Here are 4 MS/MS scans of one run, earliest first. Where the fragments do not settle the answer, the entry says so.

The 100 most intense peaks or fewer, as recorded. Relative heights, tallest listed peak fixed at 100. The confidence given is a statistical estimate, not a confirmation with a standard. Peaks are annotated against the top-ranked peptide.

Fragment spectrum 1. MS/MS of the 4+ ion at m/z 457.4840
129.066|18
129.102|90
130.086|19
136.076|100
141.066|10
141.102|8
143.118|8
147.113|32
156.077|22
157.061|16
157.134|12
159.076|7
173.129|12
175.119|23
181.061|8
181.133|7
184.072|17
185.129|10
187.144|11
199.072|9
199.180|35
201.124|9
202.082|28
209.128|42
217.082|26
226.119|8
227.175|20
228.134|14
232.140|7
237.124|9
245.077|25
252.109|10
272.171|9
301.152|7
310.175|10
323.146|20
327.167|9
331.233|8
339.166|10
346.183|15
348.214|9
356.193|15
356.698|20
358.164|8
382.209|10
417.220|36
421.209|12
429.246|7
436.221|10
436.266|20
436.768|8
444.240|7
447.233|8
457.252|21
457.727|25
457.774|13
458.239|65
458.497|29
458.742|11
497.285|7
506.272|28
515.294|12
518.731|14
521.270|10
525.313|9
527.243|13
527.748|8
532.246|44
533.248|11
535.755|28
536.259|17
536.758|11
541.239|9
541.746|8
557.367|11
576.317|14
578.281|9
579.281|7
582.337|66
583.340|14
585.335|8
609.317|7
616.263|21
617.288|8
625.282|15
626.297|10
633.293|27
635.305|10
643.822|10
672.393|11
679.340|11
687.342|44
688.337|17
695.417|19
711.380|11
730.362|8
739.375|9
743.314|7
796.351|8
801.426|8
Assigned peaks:
129.102 y(1)-H2O
130.086 y(1)-NH3
136.076 Imm-Y
147.113 y(1)
184.072 b(2)-H2O
202.082 b(2)
228.134 internal LGG
252.109 internal GGH
301.152 b(3)
323.146 internal GGHA
331.233 y(3)
348.214 y(7)++
525.313 y(5)
582.337 y(6)
583.340 y(6) M+1
609.317 y(13)-H2O++
695.417 y(7)
What it could be:
1) (cam)-SGVYQHTSGSALGGHAIK: 70%
2) another sequence or form: 30%

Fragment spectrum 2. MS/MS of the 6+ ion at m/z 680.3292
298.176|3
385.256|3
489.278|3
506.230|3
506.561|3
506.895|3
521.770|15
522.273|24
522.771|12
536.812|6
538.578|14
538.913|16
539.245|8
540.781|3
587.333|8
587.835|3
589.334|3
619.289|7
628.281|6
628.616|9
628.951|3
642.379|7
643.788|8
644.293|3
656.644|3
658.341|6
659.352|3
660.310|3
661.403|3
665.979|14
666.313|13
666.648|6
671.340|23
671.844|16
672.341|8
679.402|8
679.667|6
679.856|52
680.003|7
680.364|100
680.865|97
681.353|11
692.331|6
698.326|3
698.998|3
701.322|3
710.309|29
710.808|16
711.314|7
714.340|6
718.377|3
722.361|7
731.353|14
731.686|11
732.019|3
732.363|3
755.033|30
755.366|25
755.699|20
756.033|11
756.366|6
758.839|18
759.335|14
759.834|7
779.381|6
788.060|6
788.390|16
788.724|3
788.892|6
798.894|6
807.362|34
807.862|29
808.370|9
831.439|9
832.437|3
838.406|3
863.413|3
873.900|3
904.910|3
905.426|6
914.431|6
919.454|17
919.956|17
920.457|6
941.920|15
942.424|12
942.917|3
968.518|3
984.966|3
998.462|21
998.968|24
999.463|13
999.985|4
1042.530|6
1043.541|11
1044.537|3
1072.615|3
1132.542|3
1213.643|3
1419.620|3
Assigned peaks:
506.230 y(13)+++
506.561 y(13)+++ M+1
506.895 y(13)+++ M+2
538.578 y(14)+++
538.913 y(14)+++ M+1
539.245 y(14)+++ M+2
628.281 b(16)+++
628.616 b(16)+++ M+1
628.951 b(16)+++ M+2
665.979 b(17)+++
666.313 b(17)+++ M+1
666.648 b(17)+++ M+2
698.326 b(18)+++
701.322 y(6)
710.309 y(12)++
710.808 y(12)++ M+1
711.314 y(12)++ M+2
731.353 b(19)+++
731.686 b(19)+++ M+1
732.019 b(19)+++ M+2
755.033 b(20)+++
755.366 b(20)+++ M+1
755.699 b(20)+++ M+2
756.033 b(20)+++ M+3
758.839 y(13)++
759.335 y(13)++ M+1
759.834 y(13)++ M+2
788.060 b(21)+++
788.390 b(21)+++ M+1
788.724 b(21)+++ M+2
807.362 y(14)++
807.862 y(14)++ M+1
808.370 y(14)++ M+2
941.920 b(16)++
942.424 b(16)++ M+1
942.917 b(16)++ M+2
998.462 b(17)++
998.968 b(17)++ M+1
999.463 b(17)++ M+2
1419.620 y(12)
What it could be:
1) RTFLGSNSDYC(cam)VHHAHIPVAVVPPPPEHEESQSHKD isolated at M+3: 90%

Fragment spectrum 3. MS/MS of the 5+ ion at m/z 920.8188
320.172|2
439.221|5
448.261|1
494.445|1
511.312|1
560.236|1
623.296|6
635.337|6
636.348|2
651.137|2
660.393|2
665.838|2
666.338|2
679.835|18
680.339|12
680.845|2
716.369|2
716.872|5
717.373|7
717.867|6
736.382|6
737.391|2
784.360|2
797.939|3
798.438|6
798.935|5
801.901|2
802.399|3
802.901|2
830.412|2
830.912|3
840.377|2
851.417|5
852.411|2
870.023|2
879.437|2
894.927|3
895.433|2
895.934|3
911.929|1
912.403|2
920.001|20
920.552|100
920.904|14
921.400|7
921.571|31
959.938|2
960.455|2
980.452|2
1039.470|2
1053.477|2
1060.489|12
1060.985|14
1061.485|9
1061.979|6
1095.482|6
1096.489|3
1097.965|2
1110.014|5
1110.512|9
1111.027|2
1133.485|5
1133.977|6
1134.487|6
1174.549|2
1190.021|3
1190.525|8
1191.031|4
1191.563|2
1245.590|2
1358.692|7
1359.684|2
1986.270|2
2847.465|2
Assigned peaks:
320.172 b(2)
439.221 y(3)
448.261 b(3)
560.236 internal PFGEE
623.296 b(11)++
635.337 y(5)
679.835 b(12)++
680.339 b(12)++ M+1
680.845 b(12)++ M+2
736.382 y(6)
737.391 y(6) M+1
801.901 b(14)++
802.399 b(14)++ M+1
802.901 b(14)++ M+2
830.412 b(15)++
830.912 b(15)++ M+1
851.417 y(7)
894.927 b(16)++
895.433 b(16)++ M+1
895.934 b(16)++ M+2
980.452 y(8)
1060.489 b(19)++
1060.985 b(19)++ M+1
1061.485 b(19)++ M+2
1061.979 b(19)++ M+3
1095.482 y(9)
1096.489 y(9) M+1
1097.965 y(18)++
1110.014 b(20)++
1110.512 b(20)++ M+1
1133.485 y(19)++
1133.977 y(19)++ M+1
1134.487 y(19)++ M+2
1174.549 b(10)
1190.021 y(20)++
1190.525 y(20)++ M+1
1191.031 y(20)++ M+2
1245.590 b(11)
1358.692 b(12)
1359.684 b(12) M+1
What it could be:
1) YRKPGEQEGEALPFGEESDVLATRDPDQEEEDEDTPVYEK isolated at M+3: 90%

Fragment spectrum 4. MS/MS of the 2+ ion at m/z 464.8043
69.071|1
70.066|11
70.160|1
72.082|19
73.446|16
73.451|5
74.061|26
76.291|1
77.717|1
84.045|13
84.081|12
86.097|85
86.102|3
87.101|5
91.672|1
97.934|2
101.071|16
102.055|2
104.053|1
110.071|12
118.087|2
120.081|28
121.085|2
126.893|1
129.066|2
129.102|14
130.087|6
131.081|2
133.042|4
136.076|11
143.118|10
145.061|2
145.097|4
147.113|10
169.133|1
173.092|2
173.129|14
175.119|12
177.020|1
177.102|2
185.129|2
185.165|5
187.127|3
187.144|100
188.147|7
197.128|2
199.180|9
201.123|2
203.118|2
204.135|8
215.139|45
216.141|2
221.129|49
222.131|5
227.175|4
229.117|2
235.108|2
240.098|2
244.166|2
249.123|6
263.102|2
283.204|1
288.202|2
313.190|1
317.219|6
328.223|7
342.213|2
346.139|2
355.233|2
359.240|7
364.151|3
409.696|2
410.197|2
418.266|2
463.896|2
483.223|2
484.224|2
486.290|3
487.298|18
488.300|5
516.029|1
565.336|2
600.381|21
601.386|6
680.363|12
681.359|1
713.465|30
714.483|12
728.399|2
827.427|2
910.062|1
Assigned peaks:
74.061 a(1)
84.045 Imm-Q-NH3
86.097 Imm-L/I
87.101 Imm-L/I M+1
101.071 Imm-Q
175.119 y(1)
185.129 internal AL
187.144 a(2)
188.147 a(2) M+1
197.128 b(2)-H2O
199.180 internal LL-CO
215.139 b(2)
216.141 b(2) M+1
227.175 internal LL
288.202 y(2)
328.223 b(3)
342.213 y(3)-NH3
355.233 internal LLQ
359.240 y(3)
487.298 y(4)
488.300 y(4) M+1
600.381 y(5)
601.386 y(5) M+1
713.465 y(6)
What it could be:
1) TLLLQALR isolated at M+1: 99%

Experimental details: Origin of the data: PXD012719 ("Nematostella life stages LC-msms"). Taxonomy: Nematostella vectensis. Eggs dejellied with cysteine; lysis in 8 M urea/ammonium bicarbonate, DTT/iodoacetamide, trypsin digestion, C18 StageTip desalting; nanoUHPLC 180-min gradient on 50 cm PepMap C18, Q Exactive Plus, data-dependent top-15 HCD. The digesting enzyme was trypsin. Fragmentation by HCD.